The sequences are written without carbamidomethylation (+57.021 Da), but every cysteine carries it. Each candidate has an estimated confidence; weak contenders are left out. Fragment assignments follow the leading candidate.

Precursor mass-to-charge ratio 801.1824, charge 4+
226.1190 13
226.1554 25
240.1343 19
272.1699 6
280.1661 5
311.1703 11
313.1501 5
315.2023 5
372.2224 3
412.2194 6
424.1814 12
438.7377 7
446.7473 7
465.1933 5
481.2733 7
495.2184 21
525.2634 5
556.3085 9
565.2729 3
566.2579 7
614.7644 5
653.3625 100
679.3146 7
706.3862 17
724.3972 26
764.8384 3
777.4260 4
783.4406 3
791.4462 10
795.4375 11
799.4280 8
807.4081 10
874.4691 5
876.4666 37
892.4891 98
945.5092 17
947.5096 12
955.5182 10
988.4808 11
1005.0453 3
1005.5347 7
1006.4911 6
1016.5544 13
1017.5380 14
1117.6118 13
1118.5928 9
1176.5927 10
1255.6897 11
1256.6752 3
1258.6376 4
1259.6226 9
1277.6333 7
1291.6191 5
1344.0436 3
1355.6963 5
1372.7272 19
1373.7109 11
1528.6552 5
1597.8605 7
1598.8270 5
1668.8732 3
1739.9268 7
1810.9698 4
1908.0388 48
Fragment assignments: 226.1190 -> b2 | 226.1554 -> int(KP) | 240.1343 -> int(PAA) | 311.1703 -> int(PAAA) | 313.1501 -> b3 | 315.2023 -> y3 | 372.2224 -> y4 | 424.1814 -> b4-NH3 | 446.7473 -> y10^2+ | 481.2733 -> int(PKPGT) | 495.2184 -> b5-NH3 | 556.3085 -> y6 | 565.2729 -> b6-H2O | 566.2579 -> b6-NH3 | 653.3625 -> y7 | 679.3146 -> b7-H2O | 706.3862 -> y8-H2O | 724.3972 -> y8 | 777.4260 -> y9-H2O | 795.4375 -> y9 | 799.4280 -> y17^2+ | 807.4081 -> b8-H2O | 874.4691 -> y10-H2O | 892.4891 -> y10 | 945.5092 -> y21-H2O^2+ | 955.5182 -> b20-NH3^2+ | 1005.0453 -> y22^2+ | 1006.4911 -> b10-NH3 | 1117.6118 -> y12 | 1176.5927 -> b12-NH3 | 1258.6376 -> y14-NH3 | 1277.6333 -> b13-NH3 | 1355.6963 -> y15-NH3 | 1372.7272 -> y15 | 1373.7109 -> b14-H2O | 1597.8605 -> y17 | 1739.9268 -> y19 | 1810.9698 -> y20 | 1908.0388 -> y21
Candidates:
#1 QPSQAANKPTVATPAAAPKPGTPQPAAPPSGPAK (prob. 90%)
Elemental formula: C141H229N41O44 | Monoisotopic mass: 3200.6942 Da | Bond coverage: 16 of 33 | Source protein: DUF2433 domain-containing protein (BJF96_g2724, A0AA44WQA3) | Taxon: Verticillium dahliae

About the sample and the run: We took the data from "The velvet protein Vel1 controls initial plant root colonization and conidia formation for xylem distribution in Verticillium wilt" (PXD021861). The sample was prepared from Verticillium dahliae JR2. Sample details: strain: JR2; material: mycelium; medium: potato dextrose medium; time: 72 h growth; extract: GFP-Trap affinity pull-down. The digest was prepared with trypsin. These spectra were measured on Q Exactive HF. Charge deconvolution was applied to those fragments whose charge was readable.